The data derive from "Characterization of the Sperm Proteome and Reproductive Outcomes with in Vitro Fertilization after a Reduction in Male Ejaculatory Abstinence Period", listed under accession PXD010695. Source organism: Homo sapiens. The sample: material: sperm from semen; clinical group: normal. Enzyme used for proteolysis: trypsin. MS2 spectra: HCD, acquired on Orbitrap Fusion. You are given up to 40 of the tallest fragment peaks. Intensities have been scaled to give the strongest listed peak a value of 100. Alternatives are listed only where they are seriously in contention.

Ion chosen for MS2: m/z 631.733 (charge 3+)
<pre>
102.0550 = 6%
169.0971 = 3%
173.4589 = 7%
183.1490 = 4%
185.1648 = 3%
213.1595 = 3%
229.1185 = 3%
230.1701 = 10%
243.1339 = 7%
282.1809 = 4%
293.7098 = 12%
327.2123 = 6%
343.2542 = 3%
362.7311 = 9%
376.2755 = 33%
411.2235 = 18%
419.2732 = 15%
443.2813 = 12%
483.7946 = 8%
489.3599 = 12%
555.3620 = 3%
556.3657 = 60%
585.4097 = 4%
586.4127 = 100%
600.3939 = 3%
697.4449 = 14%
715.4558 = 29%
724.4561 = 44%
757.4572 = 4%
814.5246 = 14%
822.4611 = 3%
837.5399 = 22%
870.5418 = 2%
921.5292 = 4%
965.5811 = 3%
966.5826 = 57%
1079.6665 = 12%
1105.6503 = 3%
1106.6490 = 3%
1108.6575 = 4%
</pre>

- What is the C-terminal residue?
  Lysine [K].

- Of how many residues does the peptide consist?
  A total of 13 residues.

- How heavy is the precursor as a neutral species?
  The expression (m/z − 1.00728) × 3 evaluates to 1892.177 Da.

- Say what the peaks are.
  102.0550 imm. E
169.0971 internal-PA
185.1648 internal-VI-CO
213.1595 internal-VI
229.1185 internal-VE
230.1701 intact tag
243.1339 internal-LE
282.1809 internal-IPA
293.7098 y_3 2+
376.2755 y_1
411.2235 internal-PALE
443.2813 b_2
489.3599 y_2
556.3657 b_3
586.4127 y_3
697.4449 y_4-H2O
715.4558 y_4
724.4561 b_5
814.5246 y_5
837.5399 b_6
966.5826 b_7
1079.6665 b_8

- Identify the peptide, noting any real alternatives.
  [+229.1629]-NVIPALELVEPIK[+229.1629]
Match confidence: 99%

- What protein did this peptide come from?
  Prosaposin (PSAP, P07602), residues 291 to 303.